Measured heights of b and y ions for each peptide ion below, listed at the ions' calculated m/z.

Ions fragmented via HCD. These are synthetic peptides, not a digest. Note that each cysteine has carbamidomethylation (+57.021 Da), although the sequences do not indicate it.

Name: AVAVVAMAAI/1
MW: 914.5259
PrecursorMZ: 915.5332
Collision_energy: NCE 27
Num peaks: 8
171.113 8 b2
242.150 33 b3
341.218 100 b4
440.287 44 b5
511.324 84 b6
642.364 54 b7
713.401 52 b8
784.439 25 b9

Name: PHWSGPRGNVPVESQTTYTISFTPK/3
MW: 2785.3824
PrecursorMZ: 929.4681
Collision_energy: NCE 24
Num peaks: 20
235.119 84 b2
244.166 28 y2
544.773 45 b10^2
593.299 22 b11^2
687.351 11 y12^2
707.355 58 b13^2
793.445 16 y7
814.900 45 b15^2
849.933 39 y15^2
865.424 35 b16^2
915.948 16 b17^2
956.489 19 y17^2
956.509 19 y8
989.470 13 b9
1088.538 45 b10
1140.087 22 y21^2
1158.604 54 y10
1183.603 38 y22^2
1272.119 24 b23^2
1276.643 100 y23^2

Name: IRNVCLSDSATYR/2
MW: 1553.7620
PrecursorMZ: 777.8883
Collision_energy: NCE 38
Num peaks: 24
175.119 63 y1
270.192 15 b2
338.182 13 y2
378.713 3 b6^2
384.235 7 b3
439.230 4 y3
479.742 2 b8^2
483.304 11 b4
510.267 6 y4
523.258 3 b9^2
597.299 100 y5
643.334 11 b5
712.326 4 y6
721.346 6 y12^2
799.358 26 y7
843.451 5 b7
912.442 22 y8
958.477 69 b8
1045.510 11 b9
1072.473 38 y9
1116.547 10 b10
1171.541 18 y10
1217.594 10 b11
1285.584 33 y11

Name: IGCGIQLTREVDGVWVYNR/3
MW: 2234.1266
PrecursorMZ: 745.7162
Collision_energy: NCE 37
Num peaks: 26
171.113 21 b2
175.119 46 y1
289.162 11 y2
331.143 27 b3
388.165 16 b4
452.225 30 y3
501.249 4 b5
551.294 39 y4
696.855 6 y11^2
700.354 2 b13^2
737.373 53 y5
747.378 15 y12^2
803.920 18 y13^2
836.441 5 y6
843.439 10 b8
867.950 40 y14^2
893.463 100 y7
924.492 13 y15^2
953.003 44 y16^2
1008.490 29 y8
1033.018 19 y17^2
1061.529 67 y18^2
1107.558 12 y9
1236.601 11 y10
1342.678 5 b12
1399.700 3 b13

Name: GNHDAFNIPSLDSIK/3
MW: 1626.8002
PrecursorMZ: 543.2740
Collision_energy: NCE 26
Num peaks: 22
147.113 3 y1
260.197 4 y2
309.131 1 b3
321.635 1 b6^2
347.229 3 y3
378.657 7 b7^2
380.216 48 y7^2
424.158 2 b4
435.199 6 b8^2
436.758 1 y8^2
462.256 2 y4
483.725 1 b9^2
495.195 3 b5
567.314 1 y10^2
575.340 3 y5
642.263 5 b6
662.372 10 y6
756.306 47 b7
759.425 100 y7
869.390 11 b8
872.509 2 y8
986.552 1 y9